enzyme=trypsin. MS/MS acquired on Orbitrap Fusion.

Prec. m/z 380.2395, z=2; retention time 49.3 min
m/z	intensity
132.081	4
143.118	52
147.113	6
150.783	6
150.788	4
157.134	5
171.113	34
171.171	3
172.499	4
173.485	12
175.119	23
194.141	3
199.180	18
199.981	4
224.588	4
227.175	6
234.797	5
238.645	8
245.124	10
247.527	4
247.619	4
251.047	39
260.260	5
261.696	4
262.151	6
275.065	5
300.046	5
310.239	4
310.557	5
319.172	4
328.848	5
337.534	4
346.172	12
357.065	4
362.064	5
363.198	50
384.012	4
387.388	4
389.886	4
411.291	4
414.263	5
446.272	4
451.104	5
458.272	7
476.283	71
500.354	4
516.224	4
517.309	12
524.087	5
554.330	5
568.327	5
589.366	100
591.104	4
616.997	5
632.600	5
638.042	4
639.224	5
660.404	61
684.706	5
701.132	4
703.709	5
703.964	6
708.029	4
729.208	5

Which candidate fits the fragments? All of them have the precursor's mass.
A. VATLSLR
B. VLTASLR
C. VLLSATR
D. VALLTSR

The answer is D.

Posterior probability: 99%
Peak annotations: 175.119: y1 | 262.151: y2 | 363.198: y3 | 476.283: y4 | 238.645: y4++ | 589.366: y5 | 660.404: y6 | 171.113: b2 | 245.124: y2-NH3 | 346.172: y3-NH3 | 458.272: y4-H2O | 143.118: a2 | 199.180: internal LL-CO | 227.175: internal LL